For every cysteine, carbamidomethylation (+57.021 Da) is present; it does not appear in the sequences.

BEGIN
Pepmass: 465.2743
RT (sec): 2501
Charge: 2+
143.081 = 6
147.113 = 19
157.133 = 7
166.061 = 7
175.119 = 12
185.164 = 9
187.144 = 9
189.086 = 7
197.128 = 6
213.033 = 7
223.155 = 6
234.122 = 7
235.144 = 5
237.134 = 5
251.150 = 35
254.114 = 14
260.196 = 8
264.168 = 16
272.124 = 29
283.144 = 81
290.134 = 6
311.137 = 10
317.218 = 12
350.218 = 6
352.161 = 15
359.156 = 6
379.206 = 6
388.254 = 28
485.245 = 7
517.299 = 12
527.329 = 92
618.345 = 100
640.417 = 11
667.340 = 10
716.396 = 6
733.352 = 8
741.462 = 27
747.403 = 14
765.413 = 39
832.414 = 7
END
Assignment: STTLPAAIR, 99%
Mass error: -0.1 ppm | Intensity explained: 28%
Peak assignments: y1 175.119 | b2 189.086 | y5^2 264.168 | b3-H2O 272.124 | b3 290.134 | y5 527.329 | y6 640.417 | y7 741.462

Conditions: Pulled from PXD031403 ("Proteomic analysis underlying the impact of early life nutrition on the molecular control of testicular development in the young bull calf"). This one is from Bos taurus. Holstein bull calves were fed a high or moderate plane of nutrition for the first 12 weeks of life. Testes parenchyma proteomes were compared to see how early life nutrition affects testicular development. Sample conditions: material: testes parenchyma. The digest was prepared with trypsin. The mass spectrometer used was Q Exactive, with HCD as the fragmentation method.